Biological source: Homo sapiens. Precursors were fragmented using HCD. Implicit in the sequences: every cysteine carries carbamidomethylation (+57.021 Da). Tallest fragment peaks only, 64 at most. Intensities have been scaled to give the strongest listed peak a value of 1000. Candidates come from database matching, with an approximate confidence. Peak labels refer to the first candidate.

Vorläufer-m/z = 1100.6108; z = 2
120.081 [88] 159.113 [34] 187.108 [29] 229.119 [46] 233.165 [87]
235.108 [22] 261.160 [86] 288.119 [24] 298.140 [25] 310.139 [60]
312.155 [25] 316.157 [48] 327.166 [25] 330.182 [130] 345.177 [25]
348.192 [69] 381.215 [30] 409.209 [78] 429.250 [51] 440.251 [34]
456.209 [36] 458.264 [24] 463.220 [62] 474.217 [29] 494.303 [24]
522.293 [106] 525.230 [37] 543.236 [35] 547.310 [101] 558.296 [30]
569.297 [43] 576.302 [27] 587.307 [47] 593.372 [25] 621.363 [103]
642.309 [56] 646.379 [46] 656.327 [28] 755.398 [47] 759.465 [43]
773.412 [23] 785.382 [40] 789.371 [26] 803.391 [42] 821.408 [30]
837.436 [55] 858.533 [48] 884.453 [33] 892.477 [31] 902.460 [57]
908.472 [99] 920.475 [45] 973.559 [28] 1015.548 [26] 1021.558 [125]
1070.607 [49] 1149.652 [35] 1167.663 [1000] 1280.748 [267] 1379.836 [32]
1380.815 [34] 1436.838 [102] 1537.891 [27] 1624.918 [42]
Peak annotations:
547.310 → y5
646.379 → y6 +V
759.465 → y7 +L
858.533 → y8 +V
973.559 → y9 +D
1070.607 → y10 +P
1167.663 → y11 +P
1280.748 → y12 +L
1436.838 → y14 +GV
1537.891 → y15 +T
1624.918 → y16 +S
261.160 → b2 +IF
348.192 → b3 +S
576.302 → b5 +VE
821.408 → b8 +STG
920.475 → b9 +V
1149.652 → y11-H2O
330.182 → b3-H2O
429.250 → b4-H2O
558.296 → b5-H2O
803.391 → b8-H2O
902.460 → b9-H2O
1015.548 → b10-H2O
233.165 → a2
892.477 → a9
159.113 → int. SV-CO
187.108 → int. SV
229.119 → int. VE
235.108 → int. FS
288.119 → int. SEA
310.139 → int. PPD
312.155 → int. PDV
345.177 → int. STGV
409.209 → int. PPDV
463.220 → int. FSVE
522.293 → int. PPDVL
621.363 → int. PPDVLV
120.081 → immonium F
Assignment: IFSVESTGVLPPDVLVSEAIK
Confidence in the match: very strong, 99%
Also possible: none
Molecular formula: C101H166N22O32; Precursor mass error: +1.5 ppm; Bonds covered: 14 of 20; Organism: Homo sapiens; Neutral mass: 2199.207 Da; Stretches of unproven order: I1-F2, V4-E5, S17-K21